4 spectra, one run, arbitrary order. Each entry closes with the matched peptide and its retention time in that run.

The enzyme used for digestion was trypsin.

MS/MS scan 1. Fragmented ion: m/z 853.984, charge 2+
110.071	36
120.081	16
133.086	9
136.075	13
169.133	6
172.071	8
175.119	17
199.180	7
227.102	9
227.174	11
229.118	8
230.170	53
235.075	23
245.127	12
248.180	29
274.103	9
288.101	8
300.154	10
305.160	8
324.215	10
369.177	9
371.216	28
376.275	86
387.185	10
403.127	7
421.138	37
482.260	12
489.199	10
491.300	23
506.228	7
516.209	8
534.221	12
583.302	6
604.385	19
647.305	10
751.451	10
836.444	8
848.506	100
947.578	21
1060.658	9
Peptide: M[Oxidation]SADLLIVPFIDK[TMT6plex]
Posterior probability: 99%
Peak labels: 376.275 is y(1), 491.300 is y(2), 604.385 is y(3), 751.451 is y(4), 848.506 is y(5), 947.578 is y(6), 1060.658 is y(7), 235.075 is b(2), 421.138 is b(4), 534.221 is b(5), 647.305 is b(6), 288.101 is b(3)-H2O, 403.127 is b(4)-H2O, 516.209 is b(5)-H2O, 506.228 is a(5), 199.180 is int. LL-CO, 227.174 is int. LL, 229.118 is int. DL, 245.127 is int. PF, 274.103 is int. SAD, 300.154 is int. ADL, 387.185 is int. SADL, 120.081 is immonium F, 230.170 is cleaved tag
Recorded at 71.5 min

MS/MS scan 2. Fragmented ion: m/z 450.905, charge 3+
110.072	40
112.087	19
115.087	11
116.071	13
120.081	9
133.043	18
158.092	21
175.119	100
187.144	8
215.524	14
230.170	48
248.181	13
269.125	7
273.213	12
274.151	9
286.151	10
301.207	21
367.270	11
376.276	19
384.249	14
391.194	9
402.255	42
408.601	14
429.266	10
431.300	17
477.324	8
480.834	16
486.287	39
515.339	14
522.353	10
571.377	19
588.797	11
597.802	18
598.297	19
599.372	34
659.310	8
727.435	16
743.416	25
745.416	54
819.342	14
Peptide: [TMT6plex]-ATIC[Carbamidomethyl]ERTDR
Posterior probability: 99%
Peak labels: 175.119 is y(1), 391.194 is y(3), 274.151 is y(4)^2+, 301.207 is b(1), 402.255 is b(2), 515.339 is b(3), 588.797 is b(8)^2+, 158.092 is y(1)-NH3, 659.310 is y(5)-NH3, 819.342 is y(6)-NH3, 384.249 is b(2)-H2O, 273.213 is a(1), 112.087 is immonium R-NH3, 133.043 is immonium C(cam), 230.170 is cleaved tag
Recorded at 24.2 min

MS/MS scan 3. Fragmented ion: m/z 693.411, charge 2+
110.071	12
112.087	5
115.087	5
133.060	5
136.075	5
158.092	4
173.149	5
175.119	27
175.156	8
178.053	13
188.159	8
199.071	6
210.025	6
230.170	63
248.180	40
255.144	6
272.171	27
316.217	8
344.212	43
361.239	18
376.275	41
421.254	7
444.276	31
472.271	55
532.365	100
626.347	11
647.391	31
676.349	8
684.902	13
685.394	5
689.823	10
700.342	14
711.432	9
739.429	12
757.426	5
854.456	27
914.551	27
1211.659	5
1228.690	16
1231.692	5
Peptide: [TMT6plex]-NQPGIN[Deamidated]GVK[TMT6plex]
Posterior probability: 99%
Peak labels: 376.275 is y(1), 532.365 is y(3), 647.391 is y(4), 914.551 is y(7), 344.212 is b(1), 472.271 is b(2), 626.347 is b(4), 739.429 is b(5), 854.456 is b(6), 316.217 is a(1), 444.276 is a(2), 711.432 is a(5), 684.902 is parent-NH3^2+, 230.170 is cleaved tag
Recorded at 34.9 min

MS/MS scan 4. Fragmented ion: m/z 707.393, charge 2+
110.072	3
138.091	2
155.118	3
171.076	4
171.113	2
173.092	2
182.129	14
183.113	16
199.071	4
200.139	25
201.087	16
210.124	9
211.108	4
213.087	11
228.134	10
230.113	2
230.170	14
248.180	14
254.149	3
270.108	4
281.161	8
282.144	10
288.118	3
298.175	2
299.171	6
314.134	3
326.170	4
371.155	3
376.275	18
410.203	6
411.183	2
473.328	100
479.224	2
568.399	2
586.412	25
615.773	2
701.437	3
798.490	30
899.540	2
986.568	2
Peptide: QVAESTPDIPK[TMT6plex]
Posterior probability: 99%
Peak labels: 376.275 is y(1), 473.328 is y(2), 586.412 is y(3), 701.437 is y(4), 798.490 is y(5), 899.540 is y(6), 986.568 is y(7), 228.134 is b(2), 299.171 is b(3), 568.399 is y(3)-H2O, 210.124 is b(2)-H2O, 211.108 is b(2)-NH3, 281.161 is b(3)-H2O, 282.144 is b(3)-NH3, 410.203 is b(4)-H2O, 411.183 is b(4)-NH3, 200.139 is a(2), 171.113 is int. VA, 173.092 is int. AE-CO, 201.087 is int. AE, 213.087 is int. PD, 270.108 is int. AES-H2O, 288.118 is int. AES, 314.134 is int. TPD, 326.170 is int. PDI, 230.170 is cleaved tag
Recorded at 36.6 min